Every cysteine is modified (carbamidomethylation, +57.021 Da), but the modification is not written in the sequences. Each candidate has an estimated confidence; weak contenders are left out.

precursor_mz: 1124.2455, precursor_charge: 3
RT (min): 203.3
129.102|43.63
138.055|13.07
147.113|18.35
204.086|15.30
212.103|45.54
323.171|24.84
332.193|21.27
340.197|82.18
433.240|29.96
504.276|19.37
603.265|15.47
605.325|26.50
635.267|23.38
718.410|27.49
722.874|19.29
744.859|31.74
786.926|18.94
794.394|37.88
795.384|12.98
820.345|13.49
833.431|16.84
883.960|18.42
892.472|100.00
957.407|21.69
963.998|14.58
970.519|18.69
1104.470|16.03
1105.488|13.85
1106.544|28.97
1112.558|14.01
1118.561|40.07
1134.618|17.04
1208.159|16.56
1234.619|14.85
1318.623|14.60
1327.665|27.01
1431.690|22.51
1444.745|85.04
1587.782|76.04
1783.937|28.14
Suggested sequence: KDEFDNAHFTLLGVPNKPLQCLDITATGQK, 99%
PTMs: only the fixed ones | Elemental formula: C149H236N40O47S | Error: +3.5 ppm | Share of listed intensity explained: 84% | Source protein: Sperm microtubule inner protein 8 (SPMIP8, Q6URK8) | Residues: 74-103 | Organism: Homo sapiens | Order not fixed by the main ion series: K1-D5, N6-A7, P15-N16, P18-L19, C21-L22, G28-Q29
Fragment matches:
129.102|43.63 <y1-H2O>
138.055|13.07 <?>
147.113|18.35 <y1>
204.086|15.30 <?>
212.103|45.54 <int(PN)>
323.171|24.84 <?>
332.193|21.27 <y3>
340.197|82.18 <int(PNK)>
433.240|29.96 <y4>
504.276|19.37 <y5>
603.265|15.47 <b10²⁺>
605.325|26.50 <y6>
635.267|23.38 <b5>
718.410|27.49 <y7>
722.874|19.29 <y13²⁺>
744.859|31.74 <b13²⁺>
786.926|18.94 <y14²⁺>
794.394|37.88 <b14²⁺>
795.384|12.98 <?>
820.345|13.49 <b7>
833.431|16.84 <y8>
883.960|18.42 <y16-NH3²⁺>
892.472|100.00 <y16²⁺>
957.407|21.69 <b8>
963.998|14.58 <?>
970.519|18.69 <y18²⁺>
1104.470|16.03 <b9>
1105.488|13.85 <?>
1106.544|28.97 <y10>
1112.558|14.01 <?>
1118.561|40.07 <prec-NH3³⁺>
1134.618|17.04 <?>
1208.159|16.56 <?>
1234.619|14.85 <y11>
1318.623|14.60 <?>
1327.665|27.01 <?>
1431.690|22.51 <b12>
1444.745|85.04 <y13>
1587.782|76.04 <b14>
1783.937|28.14 <y16>

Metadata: The sample derives from Homo sapiens. Sample details: material: ejaculated spermatozoa. Digested with trypsin. Fragmentation = HCD.